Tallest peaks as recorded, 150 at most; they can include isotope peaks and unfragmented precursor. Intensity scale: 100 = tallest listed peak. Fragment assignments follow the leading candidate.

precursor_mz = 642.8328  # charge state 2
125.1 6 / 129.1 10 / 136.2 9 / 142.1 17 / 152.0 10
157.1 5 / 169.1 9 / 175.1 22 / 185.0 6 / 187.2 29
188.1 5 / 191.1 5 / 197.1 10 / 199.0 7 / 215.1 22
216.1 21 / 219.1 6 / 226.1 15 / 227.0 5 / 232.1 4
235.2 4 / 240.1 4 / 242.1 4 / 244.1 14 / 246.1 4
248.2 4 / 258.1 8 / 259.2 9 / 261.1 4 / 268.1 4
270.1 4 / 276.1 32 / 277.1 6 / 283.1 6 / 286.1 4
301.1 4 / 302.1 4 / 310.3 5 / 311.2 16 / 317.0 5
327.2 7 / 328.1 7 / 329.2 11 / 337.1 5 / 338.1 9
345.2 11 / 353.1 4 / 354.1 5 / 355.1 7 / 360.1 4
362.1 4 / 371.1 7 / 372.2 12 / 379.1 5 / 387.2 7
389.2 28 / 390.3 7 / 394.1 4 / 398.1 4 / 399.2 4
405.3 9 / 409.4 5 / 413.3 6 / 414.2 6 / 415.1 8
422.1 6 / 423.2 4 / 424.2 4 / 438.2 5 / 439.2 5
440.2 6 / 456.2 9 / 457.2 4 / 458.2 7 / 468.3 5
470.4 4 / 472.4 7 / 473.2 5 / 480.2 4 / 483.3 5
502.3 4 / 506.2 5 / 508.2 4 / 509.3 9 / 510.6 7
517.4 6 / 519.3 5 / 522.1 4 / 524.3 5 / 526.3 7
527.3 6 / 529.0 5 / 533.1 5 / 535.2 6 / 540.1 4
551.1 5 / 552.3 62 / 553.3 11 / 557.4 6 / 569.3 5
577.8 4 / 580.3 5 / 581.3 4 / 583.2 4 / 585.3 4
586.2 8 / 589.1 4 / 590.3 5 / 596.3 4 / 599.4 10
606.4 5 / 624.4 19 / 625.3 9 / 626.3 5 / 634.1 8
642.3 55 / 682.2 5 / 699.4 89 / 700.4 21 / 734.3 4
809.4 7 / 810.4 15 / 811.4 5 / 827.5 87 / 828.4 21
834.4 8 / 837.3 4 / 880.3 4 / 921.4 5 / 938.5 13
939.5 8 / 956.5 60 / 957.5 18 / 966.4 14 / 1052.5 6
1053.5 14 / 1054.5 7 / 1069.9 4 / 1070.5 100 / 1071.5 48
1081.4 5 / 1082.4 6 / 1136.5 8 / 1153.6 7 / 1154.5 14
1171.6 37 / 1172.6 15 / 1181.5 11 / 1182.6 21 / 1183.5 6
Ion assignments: 175.1 y1 +R; 276.1 y2 +T; 389.2 y3 +I; 552.3 y4 +Y; 699.4 y5 +F; 827.5 y6 +Q; 956.5 y7 +E; 1070.5 y8 +N; 1171.6 y9 +T; 215.1 b2 +LT; 329.2 b3 +N; 458.2 b4 +E; 157.1 y1-H2O; 258.1 y2-H2O; 259.2 y2-NH3; 372.2 y3-NH3; 809.4 y6-H2O; 810.4 y6-NH3; 938.5 y7-H2O; 1052.5 y8-H2O; 1053.5 y8-NH3; 1153.6 y9-H2O; 197.1 b2-H2O; 311.2 b3-H2O; 440.2 b4-H2O; 569.3 b5-NH3; 187.2 a2; 136.2 immonium Y; 390.3 y3 13C; 553.3 y4 13C; 700.4 y5 13C; 811.4 y6-NH3 13C; 828.4 y6 13C; 957.5 y7 13C; 1054.5 y8-NH3 13C; 1071.5 y8 13C; 1172.6 y9 13C
Likeliest peptide: LTNEQFYITR (confidence 0.99)
Elemental formula: C58H89N15O18; Theoretical neutral mass: 1283.6510 Da; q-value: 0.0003; Protein match: Peptide-methionine (R)-S-oxide reductase (A0A3Q7HE49); Location: 92-101; Precursor neutral mass: 1283.651 Da; Order taken from the database: none

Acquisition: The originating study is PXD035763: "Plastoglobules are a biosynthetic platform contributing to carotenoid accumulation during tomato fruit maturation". Source species: Solanum lycopersicum. Conditions of this sample: strain: Micro-Tom; material: fruit plastoglobules. Peptides were generated by digestion with trypsin. The mass spectrometer was Orbitrap Exploris 480. MS2 resolution: low (0.5 m/z tolerance).